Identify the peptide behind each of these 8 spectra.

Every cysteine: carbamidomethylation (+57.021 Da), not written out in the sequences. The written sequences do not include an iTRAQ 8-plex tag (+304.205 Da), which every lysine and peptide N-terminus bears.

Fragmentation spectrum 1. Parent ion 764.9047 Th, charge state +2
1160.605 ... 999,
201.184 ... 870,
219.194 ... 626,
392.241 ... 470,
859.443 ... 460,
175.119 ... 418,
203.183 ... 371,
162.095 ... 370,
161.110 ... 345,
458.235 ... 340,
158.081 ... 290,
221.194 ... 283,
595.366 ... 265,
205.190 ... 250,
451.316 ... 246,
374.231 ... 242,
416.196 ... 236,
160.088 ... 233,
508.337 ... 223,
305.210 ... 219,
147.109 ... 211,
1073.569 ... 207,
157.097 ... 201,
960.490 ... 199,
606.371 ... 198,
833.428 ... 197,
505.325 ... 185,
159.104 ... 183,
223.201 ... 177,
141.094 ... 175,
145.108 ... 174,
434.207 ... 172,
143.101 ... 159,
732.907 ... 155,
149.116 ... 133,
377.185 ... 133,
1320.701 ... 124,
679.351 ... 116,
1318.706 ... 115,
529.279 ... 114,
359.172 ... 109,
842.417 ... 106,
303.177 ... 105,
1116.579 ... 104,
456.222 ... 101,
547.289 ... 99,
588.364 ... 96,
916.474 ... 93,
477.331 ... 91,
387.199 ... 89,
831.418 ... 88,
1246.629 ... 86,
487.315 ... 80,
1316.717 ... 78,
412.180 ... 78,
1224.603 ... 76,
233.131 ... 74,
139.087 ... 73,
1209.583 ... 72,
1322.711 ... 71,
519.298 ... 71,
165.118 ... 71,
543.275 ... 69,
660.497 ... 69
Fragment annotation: y1 at 175.12 | y2 at 303.18 | y5 at 679.35 | b1 at 392.24 | b2 at 505.33 | b3 at 606.37 | y3-17 at 387.20 | y7-64 at 859.44 | y8-64 at 960.49 | y9-64 at 1073.57 | b2-18 at 487.32 | b3-18 at 588.36 | a2 at 477.33 | prec-64^2+ at 732.91 | intact tag at 305.21
Match: SITPM[Oxidation]FQTQR
Match confidence: fairly confident, 90%
Protein: PNPLA domain-containing protein (PTTT1_LOCUS16678, A0A8J9S353)

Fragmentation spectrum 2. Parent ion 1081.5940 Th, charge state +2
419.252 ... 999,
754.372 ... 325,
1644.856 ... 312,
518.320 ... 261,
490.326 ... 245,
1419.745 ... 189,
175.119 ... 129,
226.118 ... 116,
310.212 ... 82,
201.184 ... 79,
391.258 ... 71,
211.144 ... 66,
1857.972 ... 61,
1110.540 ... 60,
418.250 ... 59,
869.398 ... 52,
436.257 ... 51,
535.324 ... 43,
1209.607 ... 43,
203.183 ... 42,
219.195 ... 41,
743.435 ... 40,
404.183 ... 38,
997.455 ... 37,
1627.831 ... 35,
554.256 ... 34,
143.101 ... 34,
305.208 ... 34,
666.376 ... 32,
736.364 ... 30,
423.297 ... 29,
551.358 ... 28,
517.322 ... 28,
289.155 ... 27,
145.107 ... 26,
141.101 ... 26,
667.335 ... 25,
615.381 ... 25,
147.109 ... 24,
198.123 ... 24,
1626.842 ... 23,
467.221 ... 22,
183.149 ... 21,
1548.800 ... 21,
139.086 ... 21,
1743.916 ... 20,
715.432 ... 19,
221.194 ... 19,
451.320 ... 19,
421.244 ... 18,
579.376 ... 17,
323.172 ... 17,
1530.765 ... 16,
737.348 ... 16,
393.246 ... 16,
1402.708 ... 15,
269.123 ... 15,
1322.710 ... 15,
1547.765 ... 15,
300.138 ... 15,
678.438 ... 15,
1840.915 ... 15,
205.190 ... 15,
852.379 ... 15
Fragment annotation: y1 at 175.12 | y3 at 467.22 | y4 at 554.26 | y5 at 667.34 | y6 at 754.37 | y7 at 869.40 | y8 at 997.46 | y9 at 1110.54 | y10 at 1209.61 | y12 at 1419.75 | y14 at 1644.86 | y15 at 1743.92 | b1 at 419.25 | b2 at 518.32 | b3 at 615.38 | b4 at 743.44 | y6-18 at 736.36 | y6-17 at 737.35 | y7-17 at 852.38 | y12-17 at 1402.71 | y13-17 at 1530.77 | y14-18 at 1626.84 | y14-17 at 1627.83 | a1 at 391.26 | a2 at 490.33 | int. PL-28 at 183.15 | int. PQ-28 at 198.12 | int. PL at 211.14 | int. PQ at 226.12 | int. PLV at 310.21 | int. PQP at 323.17 | int. PLVL at 423.30 | int. PQPL at 436.26 | int. PQPLV at 535.32 | int. PLVLQ at 551.36 | int. PLVLQD at 666.38
Match: NVPQPLVLQDSLSYER
Match confidence: confident, 99%
Protein: Carbamoyl-phosphate synthase (glutamine-hydrolyzing) (PTTT1_LOCUS19455, A0A8J9TBH4)

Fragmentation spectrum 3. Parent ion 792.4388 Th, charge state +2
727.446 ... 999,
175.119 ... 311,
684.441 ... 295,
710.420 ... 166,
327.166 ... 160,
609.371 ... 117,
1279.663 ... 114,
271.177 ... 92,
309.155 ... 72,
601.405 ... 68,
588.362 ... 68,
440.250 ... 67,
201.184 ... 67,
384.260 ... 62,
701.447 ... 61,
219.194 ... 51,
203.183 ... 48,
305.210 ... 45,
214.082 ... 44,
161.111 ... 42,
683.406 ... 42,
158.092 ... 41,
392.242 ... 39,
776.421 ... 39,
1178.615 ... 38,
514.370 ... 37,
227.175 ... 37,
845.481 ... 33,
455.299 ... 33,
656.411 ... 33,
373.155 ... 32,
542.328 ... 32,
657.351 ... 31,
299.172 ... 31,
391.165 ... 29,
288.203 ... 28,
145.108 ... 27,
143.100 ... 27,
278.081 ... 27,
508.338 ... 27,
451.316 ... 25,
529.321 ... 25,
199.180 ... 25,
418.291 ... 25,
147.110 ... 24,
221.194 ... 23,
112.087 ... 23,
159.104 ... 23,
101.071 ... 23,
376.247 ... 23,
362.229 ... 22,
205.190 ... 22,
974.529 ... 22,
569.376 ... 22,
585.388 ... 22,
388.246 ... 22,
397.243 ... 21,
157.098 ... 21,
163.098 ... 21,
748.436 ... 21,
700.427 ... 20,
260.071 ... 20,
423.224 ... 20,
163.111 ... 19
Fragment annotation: y1 at 175.12 | y2 at 288.20 | y8 at 845.48 | y9 at 974.53 | y11 at 1178.62 | y1-17 at 158.09 | y2-17 at 271.18 | y3-17 at 384.26 | immonium Q at 101.07 | immonium R-17 at 112.09 | intact tag at 305.21
Match: TGFETAQGSLLR
Match confidence: fairly confident, 90%
Protein: Atpase2-p5 (PHATRDRAFT_54805, B7G515)

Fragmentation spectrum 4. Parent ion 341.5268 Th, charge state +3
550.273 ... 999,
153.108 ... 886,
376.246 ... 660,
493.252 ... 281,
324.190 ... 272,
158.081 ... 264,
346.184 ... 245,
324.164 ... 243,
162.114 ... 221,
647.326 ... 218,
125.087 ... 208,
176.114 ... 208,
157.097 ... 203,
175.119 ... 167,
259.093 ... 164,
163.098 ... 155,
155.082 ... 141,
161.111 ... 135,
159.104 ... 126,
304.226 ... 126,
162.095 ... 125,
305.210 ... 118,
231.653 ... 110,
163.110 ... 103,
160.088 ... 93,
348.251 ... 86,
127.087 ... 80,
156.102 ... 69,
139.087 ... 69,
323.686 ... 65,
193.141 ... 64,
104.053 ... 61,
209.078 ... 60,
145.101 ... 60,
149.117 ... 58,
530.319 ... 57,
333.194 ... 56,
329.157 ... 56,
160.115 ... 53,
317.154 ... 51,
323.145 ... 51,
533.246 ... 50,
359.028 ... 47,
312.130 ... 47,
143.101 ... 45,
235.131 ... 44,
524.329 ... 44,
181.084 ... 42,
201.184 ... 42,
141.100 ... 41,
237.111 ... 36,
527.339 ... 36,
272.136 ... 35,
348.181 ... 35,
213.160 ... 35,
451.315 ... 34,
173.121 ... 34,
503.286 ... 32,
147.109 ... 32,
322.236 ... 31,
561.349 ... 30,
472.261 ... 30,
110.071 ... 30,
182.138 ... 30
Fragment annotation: y1 at 175.12 | y3 at 346.18 | y4 at 493.25 | y5 at 550.27 | y6 at 647.33 | y6^2+ at 324.16 | b1 at 376.25 | b3 at 530.32 | y2-17 at 272.14 | y3-17 at 329.16 | y5-17 at 533.25 | a1 at 348.25 | intact tag at 305.21
Match: APGFGNR
Match confidence: confident, 99%
Protein: 60 kDa chaperonin (PTTT1_LOCUS29181, A0A8J9X3L6)

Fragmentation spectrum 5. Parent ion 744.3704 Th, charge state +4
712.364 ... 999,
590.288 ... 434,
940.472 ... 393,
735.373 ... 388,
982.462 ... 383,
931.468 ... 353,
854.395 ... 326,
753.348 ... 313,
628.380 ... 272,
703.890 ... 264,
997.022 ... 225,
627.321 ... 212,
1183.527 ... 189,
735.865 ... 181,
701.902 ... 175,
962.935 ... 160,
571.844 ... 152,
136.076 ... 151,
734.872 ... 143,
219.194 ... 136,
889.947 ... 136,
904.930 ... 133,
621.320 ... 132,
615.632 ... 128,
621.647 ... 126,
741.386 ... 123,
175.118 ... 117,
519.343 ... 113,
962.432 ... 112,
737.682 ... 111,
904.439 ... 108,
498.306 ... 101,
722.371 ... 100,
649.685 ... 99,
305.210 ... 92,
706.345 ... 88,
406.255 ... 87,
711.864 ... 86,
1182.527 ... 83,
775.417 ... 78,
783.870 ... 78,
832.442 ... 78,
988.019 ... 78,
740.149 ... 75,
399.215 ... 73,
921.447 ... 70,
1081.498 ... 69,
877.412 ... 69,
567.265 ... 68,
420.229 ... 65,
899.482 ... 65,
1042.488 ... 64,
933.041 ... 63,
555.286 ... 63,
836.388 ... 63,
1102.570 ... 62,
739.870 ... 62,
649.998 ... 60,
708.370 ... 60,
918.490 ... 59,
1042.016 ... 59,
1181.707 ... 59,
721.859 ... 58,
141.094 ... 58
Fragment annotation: y1 at 175.12 | y6 at 590.29 | y7 at 753.35 | y8 at 854.40 | y9 at 982.46 | b4^2+ at 498.31 | b5^2+ at 571.84 | b6^2+ at 628.38 | b7^2+ at 701.90 | b8^2+ at 775.42 | b9^2+ at 832.44 | b10^2+ at 889.95 | b11^2+ at 940.47 | b12^2+ at 997.02 | y8-18 at 836.39 | b11-18^2+ at 931.47 | b12-18^2+ at 988.02 | b14-18^2+ at 1102.57 | prec-18^4+ at 739.87 | immonium Y at 136.08 | intact tag at 305.21
Match: SKGNFLM[Oxidation]M[Oxidation]NDTIQTYGADATR
Match confidence: confident, 99%
Protein: leucine--tRNA ligase (PTTT1_LOCUS47273, A0A8J9XBW5)

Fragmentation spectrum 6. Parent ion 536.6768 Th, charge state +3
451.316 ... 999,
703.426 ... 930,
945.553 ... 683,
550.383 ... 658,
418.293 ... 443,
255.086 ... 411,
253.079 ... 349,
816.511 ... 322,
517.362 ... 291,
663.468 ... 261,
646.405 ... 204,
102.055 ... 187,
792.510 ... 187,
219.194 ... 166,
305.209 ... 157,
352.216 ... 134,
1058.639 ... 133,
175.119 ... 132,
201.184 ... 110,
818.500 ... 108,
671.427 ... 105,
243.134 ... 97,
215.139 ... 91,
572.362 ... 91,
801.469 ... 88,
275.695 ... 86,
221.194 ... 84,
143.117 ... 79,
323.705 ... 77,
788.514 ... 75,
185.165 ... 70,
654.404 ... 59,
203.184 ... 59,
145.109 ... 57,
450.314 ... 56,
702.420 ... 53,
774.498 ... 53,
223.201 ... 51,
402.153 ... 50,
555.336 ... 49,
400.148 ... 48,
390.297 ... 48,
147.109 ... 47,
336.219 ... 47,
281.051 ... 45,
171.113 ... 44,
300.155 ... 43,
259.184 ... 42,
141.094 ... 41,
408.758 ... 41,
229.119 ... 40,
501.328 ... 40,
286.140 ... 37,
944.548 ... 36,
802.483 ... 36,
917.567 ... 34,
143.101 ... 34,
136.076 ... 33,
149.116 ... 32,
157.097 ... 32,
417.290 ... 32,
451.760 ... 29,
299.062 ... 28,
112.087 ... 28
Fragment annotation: y1 at 451.32 | y2 at 550.38 | y2^2+ at 275.70 | y3 at 663.47 | y4 at 792.51 | b1 at 418.29 | b2 at 517.36 | b3 at 646.41 | b4 at 703.43 | b5 at 816.51 | b6 at 945.55 | b7 at 1058.64 | y4-18 at 774.50 | a1 at 390.30 | a5 at 788.51 | int. GI-28 at 143.12 | int. GI at 171.11 | int. IE-28 at 215.14 | int. VE at 229.12 | int. IE at 243.13 | int. VEG at 286.14 | int. EGI at 300.16 | immonium E at 102.06 | intact tag at 305.21
Match: IVEGIELVK
Match confidence: confident, 99%
Protein: DUF6816 domain-containing protein (PTTT1_LOCUS31284, A0A8J9S9F5)

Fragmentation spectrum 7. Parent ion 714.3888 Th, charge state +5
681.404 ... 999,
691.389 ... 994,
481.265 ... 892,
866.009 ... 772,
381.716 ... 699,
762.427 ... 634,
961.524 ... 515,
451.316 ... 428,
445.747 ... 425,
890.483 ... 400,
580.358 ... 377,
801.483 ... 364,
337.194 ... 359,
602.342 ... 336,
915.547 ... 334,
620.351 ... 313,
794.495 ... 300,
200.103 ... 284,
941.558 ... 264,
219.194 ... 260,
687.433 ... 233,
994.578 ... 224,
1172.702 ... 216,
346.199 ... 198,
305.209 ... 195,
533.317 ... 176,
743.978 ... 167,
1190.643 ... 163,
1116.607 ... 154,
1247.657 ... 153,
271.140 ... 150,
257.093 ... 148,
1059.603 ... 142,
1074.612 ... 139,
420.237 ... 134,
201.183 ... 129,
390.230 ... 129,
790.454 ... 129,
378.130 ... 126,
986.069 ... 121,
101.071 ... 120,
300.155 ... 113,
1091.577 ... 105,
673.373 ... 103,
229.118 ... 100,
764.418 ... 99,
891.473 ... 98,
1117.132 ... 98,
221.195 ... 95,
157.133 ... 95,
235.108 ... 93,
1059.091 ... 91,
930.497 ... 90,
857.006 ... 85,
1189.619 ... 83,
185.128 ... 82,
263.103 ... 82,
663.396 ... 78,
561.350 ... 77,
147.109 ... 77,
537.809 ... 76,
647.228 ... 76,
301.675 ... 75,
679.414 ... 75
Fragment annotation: y1 at 451.32 | y2 at 580.36 | y3 at 681.40 | y4 at 794.50 | y5 at 941.56 | y6^2+ at 687.43 | y7^2+ at 743.98 | y8^2+ at 801.48 | y9^2+ at 866.01 | y10^2+ at 915.55 | y12^2+ at 994.58 | y12^3+ at 663.40 | y13^2+ at 1059.09 | y14^2+ at 1116.61 | y16^2+ at 1247.66 | b1 at 420.24 | b2 at 533.32 | b3 at 620.35 | b4 at 691.39 | b5 at 762.43 | b6 at 890.48 | b7 at 961.52 | b8 at 1074.61 | b9 at 1189.62 | y9-18^2+ at 857.01 | y12-17^2+ at 986.07 | b3-18 at 602.34 | b4-18 at 673.37 | int. AI-28 at 157.13 | int. AI at 185.13 | int. AQ at 200.10 | int. ID at 229.12 | int. DF-28 at 235.11 | int. DF at 263.10 | int. AAQ at 271.14 | int. AID at 300.16 | int. DFD at 378.13 | int. EDLK at 790.45 | immonium Q at 101.07 | intact tag at 305.21
Match: DLSAAQAIDFDEGTVEDLKFLTEK
Match confidence: confident, 99%
Protein: Uncharacterized protein (PTTT1_LOCUS416, A0A8J9SWS6)

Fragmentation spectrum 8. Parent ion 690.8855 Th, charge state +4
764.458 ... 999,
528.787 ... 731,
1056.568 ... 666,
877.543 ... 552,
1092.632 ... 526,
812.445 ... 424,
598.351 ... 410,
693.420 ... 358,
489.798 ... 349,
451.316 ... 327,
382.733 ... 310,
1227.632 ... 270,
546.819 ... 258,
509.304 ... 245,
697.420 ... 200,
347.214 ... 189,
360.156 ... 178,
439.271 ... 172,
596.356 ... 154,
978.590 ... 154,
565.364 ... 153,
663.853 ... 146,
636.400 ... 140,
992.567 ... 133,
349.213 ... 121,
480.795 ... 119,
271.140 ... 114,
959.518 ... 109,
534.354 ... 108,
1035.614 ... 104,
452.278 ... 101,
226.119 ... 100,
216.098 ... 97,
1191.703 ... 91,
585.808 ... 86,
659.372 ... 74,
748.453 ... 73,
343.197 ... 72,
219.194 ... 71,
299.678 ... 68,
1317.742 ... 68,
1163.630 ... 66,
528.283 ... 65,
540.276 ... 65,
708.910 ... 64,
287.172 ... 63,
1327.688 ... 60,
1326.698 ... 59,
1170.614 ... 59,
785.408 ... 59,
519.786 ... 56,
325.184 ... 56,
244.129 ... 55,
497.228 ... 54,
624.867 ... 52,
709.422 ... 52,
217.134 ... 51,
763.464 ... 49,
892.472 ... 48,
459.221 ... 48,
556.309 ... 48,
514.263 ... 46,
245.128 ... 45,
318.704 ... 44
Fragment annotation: y1 at 451.32 | y2 at 598.35 | y2^2+ at 299.68 | y3 at 697.42 | y3^2+ at 349.21 | y4 at 812.45 | y5 at 959.52 | y6 at 1056.57 | y6^2+ at 528.79 | y7 at 1170.61 | y7^2+ at 585.81 | y8 at 1227.63 | y9 at 1326.70 | y9^2+ at 663.85 | y12^2+ at 785.41 | b1 at 452.28 | b2 at 565.36 | b3 at 636.40 | b4 at 693.42 | b5 at 764.46 | b6 at 877.54 | b7 at 978.59 | b8 at 1035.61 | b9 at 1092.63 | b10 at 1191.70 | y2-64 at 534.35 | y4-64 at 748.45 | y6-64 at 992.57 | y6-18^2+ at 519.79 | y8-64 at 1163.63 | b12-18 at 1317.74 | int. TGG at 216.10 | int. PF-28 at 217.13 | int. VGS-18 at 226.12 | int. VGS at 244.13 | int. PF at 245.13 | int. VGN at 271.14 | int. GAIT at 343.20 | int. PFD at 360.16 | int. PFDV at 459.22
Match: FLAGAITGGVGSVVGNPFDVM[Oxidation]K
Match confidence: confident, 99%
Protein: Uncharacterized protein (PTTT1_LOCUS16553, A0A8J9TJ69)

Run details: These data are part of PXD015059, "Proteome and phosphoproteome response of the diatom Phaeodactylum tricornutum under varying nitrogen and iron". Biological source: Phaeodactylum tricornutum. For digestion, trypsin was used. Mass spectrometer used: LTQ Orbitrap Velos.